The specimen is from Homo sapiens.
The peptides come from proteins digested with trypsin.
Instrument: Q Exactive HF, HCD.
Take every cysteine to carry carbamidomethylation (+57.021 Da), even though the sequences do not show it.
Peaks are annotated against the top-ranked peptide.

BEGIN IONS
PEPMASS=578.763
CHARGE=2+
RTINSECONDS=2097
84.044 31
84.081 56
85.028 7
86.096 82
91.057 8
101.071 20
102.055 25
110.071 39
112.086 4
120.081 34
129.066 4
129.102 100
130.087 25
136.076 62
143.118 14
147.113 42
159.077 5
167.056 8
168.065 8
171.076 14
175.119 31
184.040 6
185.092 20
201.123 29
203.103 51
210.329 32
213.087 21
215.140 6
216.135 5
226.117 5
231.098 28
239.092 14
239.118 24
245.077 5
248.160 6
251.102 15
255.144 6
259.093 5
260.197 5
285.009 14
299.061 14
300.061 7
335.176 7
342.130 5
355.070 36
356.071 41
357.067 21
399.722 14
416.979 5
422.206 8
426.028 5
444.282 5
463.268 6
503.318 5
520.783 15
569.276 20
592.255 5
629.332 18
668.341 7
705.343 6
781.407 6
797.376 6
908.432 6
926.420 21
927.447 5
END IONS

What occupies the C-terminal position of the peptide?
The residue is lysine (K).

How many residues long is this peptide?
Residues: 10.

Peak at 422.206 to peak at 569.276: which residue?
It works out to 147.070, which fits phenylalanine (F) (residue mass 147.068).

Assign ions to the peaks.
  84.04 E-H2O immonium
  84.08 K-NH3 immonium
  102.06 E immonium
  120.08 F immonium
  129.10 y1-H2O+
  130.09 y1-NH3+
  147.11 y1+
  203.10 a2+
  213.09 b2-H2O+
  231.10 b2+
  335.18 y3+
  342.13 b3-H2O+
  422.21 y4+
  569.28 y5+
  668.34 y6+
  797.38 y7+
  908.43 y8-H2O+
  926.42 y8+

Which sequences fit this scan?
#1 TEEEVFSGMK	99%

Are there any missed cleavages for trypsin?
None.

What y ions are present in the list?
y1, y3, y4, y5, y6, y7 and y8.